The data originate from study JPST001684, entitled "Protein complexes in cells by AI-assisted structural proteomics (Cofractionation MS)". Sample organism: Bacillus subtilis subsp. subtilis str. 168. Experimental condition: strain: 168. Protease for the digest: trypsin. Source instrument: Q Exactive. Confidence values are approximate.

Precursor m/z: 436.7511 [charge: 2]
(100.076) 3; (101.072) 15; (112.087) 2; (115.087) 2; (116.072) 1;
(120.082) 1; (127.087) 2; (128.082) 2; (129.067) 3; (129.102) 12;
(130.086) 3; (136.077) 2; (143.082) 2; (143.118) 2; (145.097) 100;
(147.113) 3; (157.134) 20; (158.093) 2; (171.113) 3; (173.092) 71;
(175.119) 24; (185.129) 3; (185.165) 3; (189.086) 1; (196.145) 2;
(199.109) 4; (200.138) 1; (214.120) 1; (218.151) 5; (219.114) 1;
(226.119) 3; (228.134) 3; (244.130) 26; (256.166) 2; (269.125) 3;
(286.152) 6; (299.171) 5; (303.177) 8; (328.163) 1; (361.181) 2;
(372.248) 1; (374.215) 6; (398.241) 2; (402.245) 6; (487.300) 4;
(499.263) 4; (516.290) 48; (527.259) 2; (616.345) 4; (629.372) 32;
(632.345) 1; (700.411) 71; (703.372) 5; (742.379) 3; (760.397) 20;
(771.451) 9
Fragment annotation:
  101.072 immonium Q
  112.087 immonium R-NH3
  115.087 internal AA-CO
  143.082 internal AA
  145.097 a2
  157.134 internal AI-CO
  158.093 y1-NH3
  173.092 b2
  175.119 y1
  185.129 internal AI
  200.138 internal IN-CO
  214.120 internal NV
  226.119 b3-H2O
  228.134 internal IN
  244.130 b3
  256.166 internal AAI
  286.152 y2-NH3
  299.171 internal AIN
  303.177 y2
  398.241 internal AINV
  402.245 y3
  499.263 y4-NH3
  516.290 y4
  629.372 y5
  700.411 y6
  771.451 y7
Possible identities: {"TAAINVQR": 0.99}
Elemental formula: C36H65N13O12 | Mass error: +0.1 ppm | Bond coverage: 7 of 7 | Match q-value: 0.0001 | Protein match: Bifunctional cytochrome P450/NADPH--P450 reductase 2 (cypB, O08336) | Organism: Bacillus subtilis | Precursor neutral mass: 871.488 Da | Residues the ladder does not order: none